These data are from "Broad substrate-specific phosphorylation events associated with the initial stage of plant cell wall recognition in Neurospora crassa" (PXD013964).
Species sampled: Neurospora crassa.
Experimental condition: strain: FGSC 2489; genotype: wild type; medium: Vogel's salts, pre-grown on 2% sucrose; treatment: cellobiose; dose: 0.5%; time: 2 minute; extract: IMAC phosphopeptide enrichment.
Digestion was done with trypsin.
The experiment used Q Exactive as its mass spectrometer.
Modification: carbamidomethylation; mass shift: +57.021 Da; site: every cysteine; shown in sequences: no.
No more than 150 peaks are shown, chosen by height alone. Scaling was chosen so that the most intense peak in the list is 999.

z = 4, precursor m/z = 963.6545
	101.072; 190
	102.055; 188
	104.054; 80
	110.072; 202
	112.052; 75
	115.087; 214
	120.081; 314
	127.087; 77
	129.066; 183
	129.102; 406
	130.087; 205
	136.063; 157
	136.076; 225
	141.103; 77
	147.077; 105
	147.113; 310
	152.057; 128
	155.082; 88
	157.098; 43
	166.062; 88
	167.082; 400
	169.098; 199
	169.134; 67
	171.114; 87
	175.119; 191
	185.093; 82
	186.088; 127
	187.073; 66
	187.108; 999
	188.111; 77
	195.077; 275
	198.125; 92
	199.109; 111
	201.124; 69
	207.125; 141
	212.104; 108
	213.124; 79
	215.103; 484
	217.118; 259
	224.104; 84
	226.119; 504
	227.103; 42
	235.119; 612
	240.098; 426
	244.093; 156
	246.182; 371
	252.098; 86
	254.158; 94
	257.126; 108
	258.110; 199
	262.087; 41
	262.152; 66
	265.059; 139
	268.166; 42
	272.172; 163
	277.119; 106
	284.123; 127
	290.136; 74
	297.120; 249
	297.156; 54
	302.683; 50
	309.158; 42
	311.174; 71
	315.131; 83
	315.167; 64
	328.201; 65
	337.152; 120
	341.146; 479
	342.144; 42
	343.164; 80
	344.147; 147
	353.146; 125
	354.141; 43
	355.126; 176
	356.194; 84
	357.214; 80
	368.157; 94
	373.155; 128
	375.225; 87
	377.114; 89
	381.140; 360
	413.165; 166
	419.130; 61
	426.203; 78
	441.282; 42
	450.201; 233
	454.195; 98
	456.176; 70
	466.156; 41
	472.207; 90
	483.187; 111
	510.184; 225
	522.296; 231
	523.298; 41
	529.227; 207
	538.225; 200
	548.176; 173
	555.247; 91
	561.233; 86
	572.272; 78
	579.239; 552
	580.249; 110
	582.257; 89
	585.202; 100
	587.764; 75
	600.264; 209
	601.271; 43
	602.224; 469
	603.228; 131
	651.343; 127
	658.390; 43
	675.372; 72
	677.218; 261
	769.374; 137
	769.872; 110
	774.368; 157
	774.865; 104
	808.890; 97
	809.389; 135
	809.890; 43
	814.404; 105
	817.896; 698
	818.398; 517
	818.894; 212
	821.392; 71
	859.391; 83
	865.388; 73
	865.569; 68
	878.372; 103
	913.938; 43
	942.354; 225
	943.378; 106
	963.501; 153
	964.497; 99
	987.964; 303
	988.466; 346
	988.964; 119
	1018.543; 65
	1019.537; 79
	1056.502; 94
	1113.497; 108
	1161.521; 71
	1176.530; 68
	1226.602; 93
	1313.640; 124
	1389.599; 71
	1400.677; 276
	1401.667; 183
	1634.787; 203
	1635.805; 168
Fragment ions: a2 187.11, y14(2+) 817.90, y14(2+) 13C 818.40, internal GAP 226.12, b2 215.10, internal DPQ 341.15, internal PQM[Oxidation]ND 602.22, y1-H2O 129.10, y2 246.18, y17(2+) 13C 988.47, imm. F 120.08, y1 147.11, y17(2+) 987.96, y12 1400.68, internal PS[Phospho]PGEE 677.22, internal EQG-H2O 297.12, y4 522.30, imm. Y 136.08, y14(2+) 13C2 818.89, b6 600.26, b5 529.23, y1-NH3 130.09, y14 1634.79, imm. H 110.07, imm. Q 101.07, imm. E 102.06, internal PS[Phospho]PGE 548.18, internal PGEE 413.17, b3 344.15, y13(2+) 769.37, y14-NH3(2+) 809.39, internal PQM[Oxidation]ND 13C 603.23, internal PQM[Oxidation] 373.16, internal PGE 284.12, y5 651.34, y11 1313.64, y17(2+) 13C2 988.96, y13(2+) 13C 769.87, internal QGA 257.13, y6 814.40, b4-H2O 454.20, y14-H2O(2+) 808.89, y8 1056.50, y10 1226.60, b4 472.21, b6-H2O 582.26, internal M[Oxidation]ND 377.11, y3 375.23, internal LNQ 356.19, y22(3+) 859.39, internal EQG 315.13, y3-H2O 357.21, imm. M 104.05, a6 572.27, a2 13C 188.11, internal DPQD 456.18, b6 13C 601.27, y14-NH3(2+) 13C 809.89, y4 13C 523.30
Best hit: DVEQGAPS[Phospho]PGEEPQM[Oxidation]NDPQDPHSSGLNQYEFEVK (confidence 98%)
PTMs: phosphorylation on S8 and oxidation on M15 | Elemental formula: C159H236N43O65PS | Matched intensity: 52% | Species: Neurospora crassa | Order not shown by the fragments: D1-V2, P7-E12, P13-D17, P18-D20, G25-L26, N27-Q28